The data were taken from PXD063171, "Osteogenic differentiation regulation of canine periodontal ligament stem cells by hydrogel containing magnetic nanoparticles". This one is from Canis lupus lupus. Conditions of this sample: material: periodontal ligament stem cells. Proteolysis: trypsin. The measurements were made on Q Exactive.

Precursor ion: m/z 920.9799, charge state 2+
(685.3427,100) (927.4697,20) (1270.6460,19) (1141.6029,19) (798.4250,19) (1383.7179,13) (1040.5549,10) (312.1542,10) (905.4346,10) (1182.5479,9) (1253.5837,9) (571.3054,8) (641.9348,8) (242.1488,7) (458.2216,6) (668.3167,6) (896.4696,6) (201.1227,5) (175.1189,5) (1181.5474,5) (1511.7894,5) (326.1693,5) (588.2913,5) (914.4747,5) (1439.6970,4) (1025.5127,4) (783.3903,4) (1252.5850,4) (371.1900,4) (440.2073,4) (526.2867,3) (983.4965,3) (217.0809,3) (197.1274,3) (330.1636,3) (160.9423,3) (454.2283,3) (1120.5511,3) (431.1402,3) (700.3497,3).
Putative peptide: DTIQLETLELPPGC[+57.0215]VR, 99%
Formula: C79H133N21O27S
Monoisotopic mass: 1839.9400 Da
Precursor mass error: +2.8 ppm
Intensity explained: 78%
Cleavages seen: 11 of 15
Taxon: Canis lupus
Measured neutral mass: 1839.945 Da
Matched peaks:
175.1189 → y1
588.2913 → y5
685.3427 → y6
798.4250 → y7
927.4697 → y8
1040.5549 → y9
1141.6029 → y10
1270.6460 → y11
1383.7179 → y12
1511.7894 → y13
217.0809 → b2
330.1636 → b3
458.2216 → b4
571.3054 → b5
700.3497 → b6
914.4747 → b8
668.3167 → y6-NH3
312.1542 → b3-H2O
440.2073 → b4-H2O
783.3903 → b7-H2O
896.4696 → b8-H2O
1025.5127 → b9-H2O
242.1488 → internal IQ
371.1900 → internal QLE